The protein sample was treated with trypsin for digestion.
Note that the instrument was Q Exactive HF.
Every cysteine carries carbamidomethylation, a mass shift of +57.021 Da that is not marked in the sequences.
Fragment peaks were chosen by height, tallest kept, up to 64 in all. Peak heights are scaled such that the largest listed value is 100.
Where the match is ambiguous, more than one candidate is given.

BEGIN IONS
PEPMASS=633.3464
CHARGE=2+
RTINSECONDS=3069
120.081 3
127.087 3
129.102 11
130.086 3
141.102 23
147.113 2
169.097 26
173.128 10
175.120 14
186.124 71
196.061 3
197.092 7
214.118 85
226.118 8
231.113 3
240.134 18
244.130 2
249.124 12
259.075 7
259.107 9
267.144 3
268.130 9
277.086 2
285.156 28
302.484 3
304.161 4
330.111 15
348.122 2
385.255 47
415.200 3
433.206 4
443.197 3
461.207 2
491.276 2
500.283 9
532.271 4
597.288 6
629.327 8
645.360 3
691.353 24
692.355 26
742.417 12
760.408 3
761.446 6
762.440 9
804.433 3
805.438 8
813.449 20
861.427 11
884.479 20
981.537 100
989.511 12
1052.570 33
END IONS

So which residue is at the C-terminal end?
Arginine, i.e. R.

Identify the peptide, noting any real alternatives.
NVAPAALEDPIR
How sure: confident, 99%
Other possibilities: none in contention

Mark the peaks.
175.12	y1
385.26	y3
500.28	y4
629.33	y5
742.42	y6
813.45	y7
884.48	y8
981.54	y9
491.28	y9++
1052.57	y10
214.12	b2
285.16	b3
197.09	b2-NH3
267.14	b3-H2O
268.13	b3-NH3
186.12	a2
141.10	internal AP-CO
169.10	internal AP
240.13	internal APA
597.29	internal PAALED
Likely co-fragmented peptide: EM[+15.9949]ALLPYAGAGR (2+), giving b2 277.09, b3 348.12, b4 461.21, y7 691.35, y8 804.43